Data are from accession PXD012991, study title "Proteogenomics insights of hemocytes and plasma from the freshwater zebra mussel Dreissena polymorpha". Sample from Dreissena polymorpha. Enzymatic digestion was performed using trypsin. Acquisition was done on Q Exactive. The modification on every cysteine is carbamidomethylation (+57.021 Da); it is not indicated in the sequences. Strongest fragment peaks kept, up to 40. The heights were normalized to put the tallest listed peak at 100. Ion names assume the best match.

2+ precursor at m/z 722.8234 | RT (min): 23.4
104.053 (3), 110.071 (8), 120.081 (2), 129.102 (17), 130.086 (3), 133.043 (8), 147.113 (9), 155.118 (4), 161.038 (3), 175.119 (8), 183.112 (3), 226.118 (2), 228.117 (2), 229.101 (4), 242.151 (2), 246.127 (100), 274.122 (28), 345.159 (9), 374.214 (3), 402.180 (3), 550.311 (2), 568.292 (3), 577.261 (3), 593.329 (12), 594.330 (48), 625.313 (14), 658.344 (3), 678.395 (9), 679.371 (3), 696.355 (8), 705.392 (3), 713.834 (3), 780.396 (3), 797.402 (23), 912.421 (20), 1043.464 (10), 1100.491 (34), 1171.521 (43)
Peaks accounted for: 175.119 is y1, 374.214 is y3, 568.292 is y5, 625.313 is y6, 696.355 is y7, 797.402 is y8, 912.421 is y9, 1043.464 is y10, 1100.491 is y11, 1171.521 is y12, 274.122 is b2, 345.159 is b3, 402.180 is b4, 577.261 is y12-H2O^2, 133.043 is a1, 246.127 is a2, 242.151 is internal IAG, 104.053 is immonium M, 110.071 is immonium H
Match: CIAGMDTAGGHAQR, probability 99%
Monoisotopic mass: 1443.6347 Da
Error: -1.7 ppm
Intensity explained: 71%
Bond coverage: 10 of 13
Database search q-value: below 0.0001